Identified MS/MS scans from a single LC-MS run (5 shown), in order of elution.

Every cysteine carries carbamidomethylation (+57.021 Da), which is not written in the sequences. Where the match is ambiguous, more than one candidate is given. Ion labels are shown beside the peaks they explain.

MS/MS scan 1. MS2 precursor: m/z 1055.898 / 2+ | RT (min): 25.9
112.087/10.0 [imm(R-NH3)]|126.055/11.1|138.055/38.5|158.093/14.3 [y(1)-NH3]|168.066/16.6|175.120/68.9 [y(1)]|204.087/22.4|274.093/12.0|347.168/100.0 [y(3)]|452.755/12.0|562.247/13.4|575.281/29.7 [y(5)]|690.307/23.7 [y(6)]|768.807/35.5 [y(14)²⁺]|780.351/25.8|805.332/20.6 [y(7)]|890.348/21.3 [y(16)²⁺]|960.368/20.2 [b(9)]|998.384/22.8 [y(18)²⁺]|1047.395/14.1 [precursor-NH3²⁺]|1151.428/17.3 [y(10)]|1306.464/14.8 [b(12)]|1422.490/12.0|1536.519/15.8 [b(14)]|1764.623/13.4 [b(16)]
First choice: DTDQDGRGDACDDDIDGDR [0.99]
Intensity explained: 73%; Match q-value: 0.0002; Order not fixed by the main ion series: T2-D3, Q4-D5, G6-D9, A10-D12, I15-D16, G17-D18

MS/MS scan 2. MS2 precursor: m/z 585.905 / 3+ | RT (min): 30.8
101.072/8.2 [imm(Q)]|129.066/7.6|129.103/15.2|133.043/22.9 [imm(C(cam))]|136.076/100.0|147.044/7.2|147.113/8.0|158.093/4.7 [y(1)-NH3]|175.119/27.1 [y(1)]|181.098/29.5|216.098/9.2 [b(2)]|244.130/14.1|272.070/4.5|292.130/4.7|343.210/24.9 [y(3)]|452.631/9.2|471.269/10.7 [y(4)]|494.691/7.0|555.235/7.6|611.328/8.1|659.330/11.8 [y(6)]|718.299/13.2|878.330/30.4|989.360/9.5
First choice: NTVM[Oxidation]ECDACGMQPAR [0.85]
Intensity explained: 30%; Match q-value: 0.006; Order not fixed by the main ion series: N1-T2, V3-C9, G10-M11, P13-A14

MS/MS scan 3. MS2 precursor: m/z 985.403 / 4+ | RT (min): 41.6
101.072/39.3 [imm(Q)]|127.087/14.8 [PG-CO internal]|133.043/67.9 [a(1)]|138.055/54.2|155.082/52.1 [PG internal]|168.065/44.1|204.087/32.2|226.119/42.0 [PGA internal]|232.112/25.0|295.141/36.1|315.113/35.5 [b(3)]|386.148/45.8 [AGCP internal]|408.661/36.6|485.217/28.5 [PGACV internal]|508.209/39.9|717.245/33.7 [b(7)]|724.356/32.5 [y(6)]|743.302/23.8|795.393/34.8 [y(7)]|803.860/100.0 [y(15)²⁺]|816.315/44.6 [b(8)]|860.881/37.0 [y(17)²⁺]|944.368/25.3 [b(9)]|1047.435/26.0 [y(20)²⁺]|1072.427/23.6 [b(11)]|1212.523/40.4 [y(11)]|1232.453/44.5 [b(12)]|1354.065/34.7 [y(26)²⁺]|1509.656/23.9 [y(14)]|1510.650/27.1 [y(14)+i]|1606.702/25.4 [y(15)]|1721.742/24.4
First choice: CPGCGQGVQAGCPGACVEEEDGGPPAEGCAEAGGCFRK [0.90]
Intensity explained: 74%; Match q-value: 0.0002; Order not fixed by the main ion series: C1-G3, C4-G7, A10-G11, P13-E18, E19-D21, P25-E27, G28-E31, G33-K38

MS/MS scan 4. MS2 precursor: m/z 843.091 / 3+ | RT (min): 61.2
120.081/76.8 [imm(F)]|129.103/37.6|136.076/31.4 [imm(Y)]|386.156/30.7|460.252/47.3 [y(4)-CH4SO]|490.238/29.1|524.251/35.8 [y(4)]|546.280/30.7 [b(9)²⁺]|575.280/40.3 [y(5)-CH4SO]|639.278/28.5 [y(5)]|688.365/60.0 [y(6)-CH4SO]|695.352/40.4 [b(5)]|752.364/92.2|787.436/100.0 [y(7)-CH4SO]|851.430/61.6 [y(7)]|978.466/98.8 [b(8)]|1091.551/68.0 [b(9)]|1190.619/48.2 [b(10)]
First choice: VRFYEGPELVADSNVVLDTTM[Oxidation]R [0.90]
Intensity explained: 80%; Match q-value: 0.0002; Order not fixed by the main ion series: V1-E5, G6-E8, A11-V15, V16-L17, T19-R22

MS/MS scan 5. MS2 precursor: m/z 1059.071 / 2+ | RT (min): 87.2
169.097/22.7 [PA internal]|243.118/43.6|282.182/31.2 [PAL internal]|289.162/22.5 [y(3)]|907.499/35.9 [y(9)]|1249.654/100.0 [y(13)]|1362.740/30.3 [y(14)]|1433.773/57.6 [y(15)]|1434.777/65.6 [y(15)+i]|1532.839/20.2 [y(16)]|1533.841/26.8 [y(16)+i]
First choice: TDSPALVALGAVDTALYAVGGR [0.90]
Intensity explained: 90%; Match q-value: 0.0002; Order not fixed by the main ion series: T1-L6, G10-D13, T14-V19, G20-R22

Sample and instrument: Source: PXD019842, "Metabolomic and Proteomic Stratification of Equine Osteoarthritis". The specimen is from Equus caballus. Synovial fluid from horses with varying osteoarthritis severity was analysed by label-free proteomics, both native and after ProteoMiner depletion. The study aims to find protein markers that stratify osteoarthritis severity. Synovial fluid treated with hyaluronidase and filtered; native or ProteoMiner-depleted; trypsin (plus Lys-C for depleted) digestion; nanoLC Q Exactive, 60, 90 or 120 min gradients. Experimental condition: material: synovial fluid; extract: ProteoMiner depleted. The proteins were cleaved with trypsin. Spectra from Q Exactive.